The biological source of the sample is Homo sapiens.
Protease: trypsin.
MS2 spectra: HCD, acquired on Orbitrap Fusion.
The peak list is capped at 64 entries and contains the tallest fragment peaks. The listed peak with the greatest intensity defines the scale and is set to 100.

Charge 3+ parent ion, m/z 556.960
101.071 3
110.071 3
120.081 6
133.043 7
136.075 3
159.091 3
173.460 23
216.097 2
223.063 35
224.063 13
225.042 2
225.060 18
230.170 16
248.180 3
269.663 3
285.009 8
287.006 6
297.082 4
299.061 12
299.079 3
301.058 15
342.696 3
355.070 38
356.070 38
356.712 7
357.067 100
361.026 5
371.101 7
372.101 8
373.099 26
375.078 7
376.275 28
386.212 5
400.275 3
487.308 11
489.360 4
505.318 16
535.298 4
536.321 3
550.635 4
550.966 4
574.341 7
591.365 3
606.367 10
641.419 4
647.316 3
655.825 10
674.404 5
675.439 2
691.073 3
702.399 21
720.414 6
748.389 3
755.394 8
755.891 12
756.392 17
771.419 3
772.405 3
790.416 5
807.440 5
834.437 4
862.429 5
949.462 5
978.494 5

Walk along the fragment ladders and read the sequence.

Precursor (3+) at m/z 556.960: neutral mass 1667.858 Da.

y series, read from the C-terminus, starting from water plus a proton (19.018):
y1 376.275: +357.257 = K(+229.16)
y2 505.318: +129.043 = E
y3 606.367: +101.049 = T
y4 720.414: +114.047 = N
y5 807.440: +87.026 = S
From the last y ion up to MH+: 861.43 = a stretch that the mass alone does not identify

Starting from a proton (1.007), the b series reads from the N-terminus:
b2 400.275: +399.268 = a gap (could be A + V, or G + L/I, after taking off the terminal +229.16, in either order)
b3 487.308: +87.033 = S
b4 574.341: +87.033 = S
b5 702.399: +128.058 = Q
b6 862.429: +160.030 = C(+57.02)
b7 949.462: +87.033 = S

That gives [gap 399.268]SSQC[+57.0215]SNTEK[+229.1629]; these steps do not settle the rest.

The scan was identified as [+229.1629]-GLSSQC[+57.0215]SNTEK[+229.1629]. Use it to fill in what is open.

[+229.1629]-GL weighs 399.268, for the gap of 399.268.
Peptide mass: 1667.855 Da (calculated).

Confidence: 99%
Annotation: 376.28 = y1 | 702.40 = b5 | 505.32 = y2 | 230.17 = tag ion | 487.31 = b3 | 606.37 = y3 | 133.04 = imm C(cam) | 574.34 = b4 | 720.41 = y4 | 862.43 = b6 | 790.42 = y5-NH3 | 949.46 = b7 | 807.44 = y5 | 674.40 = a5 | 834.44 = a6 | 400.28 = b2 | 101.07 = imm Q